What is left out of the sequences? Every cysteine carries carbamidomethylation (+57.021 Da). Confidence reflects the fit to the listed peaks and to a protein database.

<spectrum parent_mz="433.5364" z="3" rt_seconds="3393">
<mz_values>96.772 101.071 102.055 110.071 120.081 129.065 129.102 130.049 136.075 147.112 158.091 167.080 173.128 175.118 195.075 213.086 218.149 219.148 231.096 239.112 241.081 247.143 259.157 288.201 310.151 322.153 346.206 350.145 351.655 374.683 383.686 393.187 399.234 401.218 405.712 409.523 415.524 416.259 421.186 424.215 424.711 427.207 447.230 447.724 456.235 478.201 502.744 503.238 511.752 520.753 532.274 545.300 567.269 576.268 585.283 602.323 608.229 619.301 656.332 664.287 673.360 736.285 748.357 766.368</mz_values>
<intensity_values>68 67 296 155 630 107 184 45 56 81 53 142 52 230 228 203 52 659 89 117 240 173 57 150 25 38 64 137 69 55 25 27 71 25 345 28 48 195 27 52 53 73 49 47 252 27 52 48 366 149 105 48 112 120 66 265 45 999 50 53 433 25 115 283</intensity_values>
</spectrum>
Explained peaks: 175.118 (y1 +R), 288.201 (y2 +L), 416.259 (y3 +Q), 545.300 (y4 +E), 602.323 (y5 +G), 673.360 (y6 +A), 405.712 (y7++ +H), 456.235 (y8++ +T), 520.753 (y9++ +E), 585.283 (y10++ +E), 158.091 (y1-NH3), 399.234 (y3-NH3), 656.332 (y6-NH3), 447.230 (y8-H2O++), 447.724 (y8-NH3++), 511.752 (y9-H2O++), 576.268 (y10-H2O++), 241.081 (b2-H2O), 608.229 (b5-H2O), 736.285 (b7-H2O), 102.055 (a1), 231.096 (a2), 129.065 (AG internal), 239.112 (TH internal), 310.151 (THA internal), 101.071 (imm. Q), 110.071 (imm. H)
Possible sequences:
1. EEETHAGEQLR	99%
PTMs: none
Formula: C52H83N17O22
Theoretical neutral mass: 1297.5899 Da
Mass error: -1.9 ppm
Explained intensity: 44%
Measured neutral mass: 1297.587 Da
Stretches of unproven order: none
Probable second peptide in the scan: VFSGEQAK (2+), giving 147.112 (y1), 218.149 (y2), 247.143 (b2), 346.206 (y3), 532.274 (y5), 619.301 (y6), 766.368 (y7)

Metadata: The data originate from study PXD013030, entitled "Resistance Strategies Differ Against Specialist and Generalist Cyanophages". The proteins underwent trypsin digestion. Acquired on Q Exactive with HCD.